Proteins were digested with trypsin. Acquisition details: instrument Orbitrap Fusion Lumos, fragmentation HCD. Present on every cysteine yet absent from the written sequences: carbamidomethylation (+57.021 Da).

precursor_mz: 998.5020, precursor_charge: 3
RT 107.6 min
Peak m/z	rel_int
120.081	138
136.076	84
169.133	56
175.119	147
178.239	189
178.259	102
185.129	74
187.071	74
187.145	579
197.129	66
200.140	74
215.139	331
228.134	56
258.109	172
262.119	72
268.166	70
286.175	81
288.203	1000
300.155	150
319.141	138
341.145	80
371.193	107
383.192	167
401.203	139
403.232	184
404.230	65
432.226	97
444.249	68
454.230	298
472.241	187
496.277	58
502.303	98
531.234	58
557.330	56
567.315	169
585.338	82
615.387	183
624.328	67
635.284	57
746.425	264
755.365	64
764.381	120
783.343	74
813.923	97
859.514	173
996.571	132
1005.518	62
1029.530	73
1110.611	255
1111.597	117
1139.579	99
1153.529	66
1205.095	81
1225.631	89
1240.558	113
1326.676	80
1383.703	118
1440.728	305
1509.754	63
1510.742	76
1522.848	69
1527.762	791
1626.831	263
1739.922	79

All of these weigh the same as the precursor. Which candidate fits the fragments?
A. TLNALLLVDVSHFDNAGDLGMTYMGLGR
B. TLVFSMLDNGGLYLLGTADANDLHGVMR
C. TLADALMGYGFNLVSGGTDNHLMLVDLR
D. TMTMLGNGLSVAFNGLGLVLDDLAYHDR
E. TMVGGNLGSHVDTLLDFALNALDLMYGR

Best fit: C
Matched b and y fragment ions: 2 for A, 3 for B, 25 for C, 2 for D and 2 for E.

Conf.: 99%
Fragment ions:
  120.081 imm. F
  136.076 imm. Y
  175.119 y1
  185.129 int LA
  187.071 int AD
  187.145 a2
  197.129 b2-H2O
  200.140 int NL-CO
  215.139 b2
  228.134 int NL
  258.109 int ADA
  262.119 int FN
  268.166 b3-H2O
  286.175 b3
  288.203 y2
  300.155 int LAD
  319.141 int GFN
  371.193 int LADA
  383.192 b4-H2O
  401.203 b4
  403.232 y3
  432.226 int GFNL
  444.249 a5
  454.230 b5-H2O
  472.241 b5
  502.303 y4
  567.315 b6-H2O
  615.387 y5
  746.425 y6
  755.365 b8-H2O
  764.381 y14(2+)
  813.923 y15(2+)
  859.514 y7
  996.571 y8
  1029.530 y19(2+)
  1110.611 y9
  1139.579 y21(2+)
  1205.095 y22(2+)
  1225.631 y10
  1326.676 y11
  1383.703 y12
  1440.728 y13
  1509.754 y14-H2O
  1510.742 y14-NH3
  1527.762 y14
  1626.831 y15
  1739.922 y16